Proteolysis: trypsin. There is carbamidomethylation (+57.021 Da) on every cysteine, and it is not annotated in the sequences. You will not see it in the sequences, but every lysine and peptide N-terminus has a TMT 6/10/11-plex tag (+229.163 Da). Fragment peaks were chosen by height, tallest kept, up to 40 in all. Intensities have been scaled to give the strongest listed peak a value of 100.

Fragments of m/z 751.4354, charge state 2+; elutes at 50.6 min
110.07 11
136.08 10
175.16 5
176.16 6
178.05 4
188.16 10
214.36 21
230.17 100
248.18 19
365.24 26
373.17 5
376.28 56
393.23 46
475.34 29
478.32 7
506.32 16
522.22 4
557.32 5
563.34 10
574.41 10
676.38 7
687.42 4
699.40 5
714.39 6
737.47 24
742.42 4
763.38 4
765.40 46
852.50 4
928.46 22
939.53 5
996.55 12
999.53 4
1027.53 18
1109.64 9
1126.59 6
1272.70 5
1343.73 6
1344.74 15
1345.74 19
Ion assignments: 376.28 y1 | 475.34 y2 | 574.41 y3 | 737.47 y4 | 852.50 y5 | 939.53 y6 | 996.55 y7 | 1109.64 y8 | 393.23 b1 | 506.32 b2 | 563.34 b3 | 765.40 b5 | 928.46 b6 | 1027.53 b7 | 1126.59 b8 | 365.24 a1 | 478.32 a2 | 999.53 a7 | 742.42 precursor-H2O 2+ | 373.17 int. LGSD | 136.08 Imm-Y | 230.17 tag ion
Leading candidate: YLGSDYVVK
How sure: 0.99
Close rivals: n/a
Mods: only the fixed ones | Chemical formula: C65[13C]8H114N12[15N]2O19 | Calculated mass: 1500.8594 Da | Explained intensity: 75% | Backbone bonds with an ion: 8 of 8 | Measured neutral mass: 1500.856 Da | Order not fixed by the main ion series: none